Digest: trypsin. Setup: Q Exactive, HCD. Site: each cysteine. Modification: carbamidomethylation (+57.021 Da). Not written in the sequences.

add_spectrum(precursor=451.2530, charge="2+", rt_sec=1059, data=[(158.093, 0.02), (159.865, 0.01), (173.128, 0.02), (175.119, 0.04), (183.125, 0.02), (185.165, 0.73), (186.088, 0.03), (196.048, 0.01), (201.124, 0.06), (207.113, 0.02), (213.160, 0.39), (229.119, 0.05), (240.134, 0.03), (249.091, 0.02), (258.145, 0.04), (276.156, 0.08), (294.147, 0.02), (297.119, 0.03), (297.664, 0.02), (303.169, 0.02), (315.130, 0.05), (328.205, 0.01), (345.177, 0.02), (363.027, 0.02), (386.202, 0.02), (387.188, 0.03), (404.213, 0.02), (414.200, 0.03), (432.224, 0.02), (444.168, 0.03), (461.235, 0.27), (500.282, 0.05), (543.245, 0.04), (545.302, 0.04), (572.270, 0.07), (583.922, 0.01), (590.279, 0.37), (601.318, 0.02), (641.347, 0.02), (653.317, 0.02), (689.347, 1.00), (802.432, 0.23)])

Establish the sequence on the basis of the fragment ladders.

Given a precursor m/z of 451.2530 and a charge of 2+, the neutral mass equals 900.491 Da.

y series from the C-terminal end, starting value H2O + H+ (19.018):
y2 276.156: +257.138 = a mass that would fit E + K, or R + T
y3 404.213: +128.057 = Q
y4 461.235: +57.022 = G
y5 590.279: +129.044 = E
y6 689.347: +99.068 = V
y7 802.432: +113.085 = L/I
Interval from the last y ion to the full peptide (MH+): 99.07 = V

What the steps support is VLVEGQ[257.138 Da]; they leave the rest open. Mass does not tell L from I, so L stands for either.

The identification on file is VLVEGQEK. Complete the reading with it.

- EK: calculated 257.138, observed 257.138
Calculated mass 900.492 Da; observed 900.491 Da.

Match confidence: almost certain, 99%
Peak identities:
y6: 689.347
a2: 185.165
b2: 213.160
y5: 590.279
y4: 461.235
y7: 802.432
y2: 276.156
y5-H2O: 572.270
int. VE-CO: 201.124
int. EGQ: 315.130
int. VE: 229.119
y2-H2O: 258.145
int. VEGQ: 414.200
y3-NH3: 387.188
int. GQ: 186.088
int. EGQ-H2O: 297.119
y3-H2O: 386.202
y6++: 345.177
int. GQ-CO: 158.093
y3: 404.213